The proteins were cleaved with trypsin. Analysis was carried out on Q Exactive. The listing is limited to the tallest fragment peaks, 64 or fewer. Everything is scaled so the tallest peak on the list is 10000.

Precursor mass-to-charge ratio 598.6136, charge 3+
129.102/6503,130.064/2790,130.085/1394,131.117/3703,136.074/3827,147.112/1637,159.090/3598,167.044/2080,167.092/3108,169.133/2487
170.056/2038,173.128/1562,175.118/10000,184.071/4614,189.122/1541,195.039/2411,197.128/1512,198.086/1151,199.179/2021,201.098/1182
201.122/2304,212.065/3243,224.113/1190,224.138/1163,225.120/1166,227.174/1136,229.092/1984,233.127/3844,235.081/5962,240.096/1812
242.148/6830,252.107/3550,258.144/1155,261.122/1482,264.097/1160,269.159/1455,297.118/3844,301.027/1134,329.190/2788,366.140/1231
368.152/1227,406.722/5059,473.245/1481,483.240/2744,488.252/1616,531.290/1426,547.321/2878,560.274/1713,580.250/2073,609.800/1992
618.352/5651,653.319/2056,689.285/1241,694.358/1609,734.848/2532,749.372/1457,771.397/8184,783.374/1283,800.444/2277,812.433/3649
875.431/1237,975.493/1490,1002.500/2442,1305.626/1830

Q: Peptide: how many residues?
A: 15 residues in total.

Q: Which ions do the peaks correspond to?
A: 175.118 [y1 +R] | 547.321 [y5] | 618.352 [y6 +A] | 812.433 [y7 +H(cam)] | 406.722 [y7^2] | 975.493 [y8 +Y] | 488.252 [y8^2] | 609.800 [y10^2 +GW] | 1305.626 [y11 +S] | 653.319 [y11^2] | 734.848 [y12^2 +Y] | 783.374 [y13^2 +P] | 229.092 [b2 +NN] | 212.065 [b2-17] | 201.098 [a2] | 136.074 [imm. Y] | 159.090 [imm. W]

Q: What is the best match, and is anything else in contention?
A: {"NNPYSGWYH(cam)AATTVR": "90%"}

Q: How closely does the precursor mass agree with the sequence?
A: Calculated m/z 598.6167 implies an error of -5.1 ppm.

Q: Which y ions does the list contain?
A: y1, y5, y6, y7, y8, y10, y11, y12 and y13.

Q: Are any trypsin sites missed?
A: Missed cleavages: none.

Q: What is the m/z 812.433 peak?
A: Peak m/z 812.433 -> y7: the last 7 residues (HAATTVR), charge 1+.